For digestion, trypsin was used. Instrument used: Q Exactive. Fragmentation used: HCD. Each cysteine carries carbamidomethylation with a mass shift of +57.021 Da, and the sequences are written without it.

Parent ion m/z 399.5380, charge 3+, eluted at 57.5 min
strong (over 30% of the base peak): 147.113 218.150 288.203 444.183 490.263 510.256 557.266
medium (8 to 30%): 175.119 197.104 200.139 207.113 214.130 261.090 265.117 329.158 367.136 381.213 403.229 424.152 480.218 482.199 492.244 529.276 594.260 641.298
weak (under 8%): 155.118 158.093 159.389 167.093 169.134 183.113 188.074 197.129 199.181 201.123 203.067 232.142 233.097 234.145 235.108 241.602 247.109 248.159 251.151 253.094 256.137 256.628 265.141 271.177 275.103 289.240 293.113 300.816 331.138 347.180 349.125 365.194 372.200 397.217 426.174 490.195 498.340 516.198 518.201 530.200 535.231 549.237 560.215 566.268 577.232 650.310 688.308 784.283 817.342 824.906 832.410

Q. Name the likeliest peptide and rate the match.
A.
1. NLHDNLSDLR 0.99

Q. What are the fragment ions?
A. 158.093 y1-17, 175.119 y1, 200.139 a2, 271.177 y2-17, 288.203 y2, 347.180 b3-18, 365.194 b3, 367.136 int HDN, 403.229 y3, 480.218 b4, 490.263 y4, 566.268 a5, 577.232 b5-17, 594.260 b5, 832.410 y7